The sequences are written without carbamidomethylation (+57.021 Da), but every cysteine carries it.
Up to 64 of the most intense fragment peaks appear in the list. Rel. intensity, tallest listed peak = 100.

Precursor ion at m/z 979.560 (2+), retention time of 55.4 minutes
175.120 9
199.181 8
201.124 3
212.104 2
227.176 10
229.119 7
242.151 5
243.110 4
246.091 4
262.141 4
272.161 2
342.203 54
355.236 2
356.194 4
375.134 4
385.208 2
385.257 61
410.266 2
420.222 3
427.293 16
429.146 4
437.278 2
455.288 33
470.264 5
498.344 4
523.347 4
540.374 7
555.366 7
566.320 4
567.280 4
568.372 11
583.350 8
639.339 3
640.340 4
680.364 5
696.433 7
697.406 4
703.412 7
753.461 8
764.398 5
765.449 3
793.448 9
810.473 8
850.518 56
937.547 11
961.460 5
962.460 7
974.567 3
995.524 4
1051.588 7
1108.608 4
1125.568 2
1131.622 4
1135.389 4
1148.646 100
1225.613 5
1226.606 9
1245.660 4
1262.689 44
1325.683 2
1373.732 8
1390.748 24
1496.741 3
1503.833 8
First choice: LLDLLQNPNSPPTGIPLR, probability 0.99
Chemical formula: C88H148N24O26
Intensity explained: 82%
Bond coverage: 14 of 17
Measured neutral mass: 1957.105 Da
Identified fragments: [(1148.65, "y11+"), (385.26, "y3+"), (850.52, "y8+"), (342.20, "b3+"), (1262.69, "y12+"), (455.29, "b4+"), (1390.75, "y13+"), (427.29, "a4+"), (568.37, "b5+"), (937.55, "y9+"), (227.18, "b2+"), (175.12, "y1+"), (793.45, "b7-NH3+"), (199.18, "a2+"), (1373.73, "y13-NH3+"), (753.46, "y7+"), (810.47, "b7+"), (1503.83, "y14+"), (229.12, "internal LD"), (555.37, "y5+"), (696.43, "b6+"), (1051.59, "y10+"), (540.37, "a5+"), (470.26, "internal DLLQ"), (242.15, "internal LQ"), (243.11, "internal QN"), (356.19, "internal LQN"), (1131.62, "y11-NH3+"), (1245.66, "y12-NH3+"), (1108.61, "b10+"), (498.34, "y4+"), (201.12, "internal LD-CO"), (272.16, "internal TGI"), (355.24, "internal LLQ"), (212.10, "internal NP"), (437.28, "b4-H2O+")]

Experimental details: Biological source: Homo sapiens. Fragmentation was done with HCD.